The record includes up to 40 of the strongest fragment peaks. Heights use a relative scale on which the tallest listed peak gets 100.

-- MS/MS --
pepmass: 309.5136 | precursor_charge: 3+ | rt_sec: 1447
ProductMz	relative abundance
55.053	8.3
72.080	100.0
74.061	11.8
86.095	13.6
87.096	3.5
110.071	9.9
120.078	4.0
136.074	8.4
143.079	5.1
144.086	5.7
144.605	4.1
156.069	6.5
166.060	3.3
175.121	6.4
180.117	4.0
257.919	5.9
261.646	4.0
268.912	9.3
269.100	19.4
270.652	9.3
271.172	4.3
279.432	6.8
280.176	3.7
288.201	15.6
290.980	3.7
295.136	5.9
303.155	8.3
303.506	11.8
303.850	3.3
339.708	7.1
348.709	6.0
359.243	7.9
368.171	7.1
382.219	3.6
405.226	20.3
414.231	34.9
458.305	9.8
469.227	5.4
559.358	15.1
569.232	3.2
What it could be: {"VMHTVALR": 0.99}
Mods: none | Chemical formula: C40H71N13O10S | Theoretical neutral mass: 925.5168 Da | Precursor mass error: +2.4 ppm | Share of listed intensity explained: 69% | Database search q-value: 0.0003 | Precursor neutral mass: 925.519 Da
Fragment matches:
y1 175.12
y2 288.20
y2++ 144.61
y3 359.24
y4 458.31
y5 559.36
y5++ 280.18
y6++ 348.71
y7++ 414.23
b3 368.17
b4 469.23
y2-NH3 271.17
y6-H2O++ 339.71
y7-H2O++ 405.23
p-H2O+++ 303.51
imm V 72.08
imm T 74.06
imm L/I 86.10
imm H 110.07

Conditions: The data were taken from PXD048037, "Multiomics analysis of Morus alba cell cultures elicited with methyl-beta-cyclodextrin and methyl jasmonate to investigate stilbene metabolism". Source organism: Morus alba. Sample conditions: material: suspension culture cells; extract: total protein, phenol extraction, tryptic digest; treatment: control (unelicited); time: 72 h. The enzyme used for digestion was trypsin. MS instrument: 6550 iFunnel Q-TOF LC/MS | fragmentation: CID.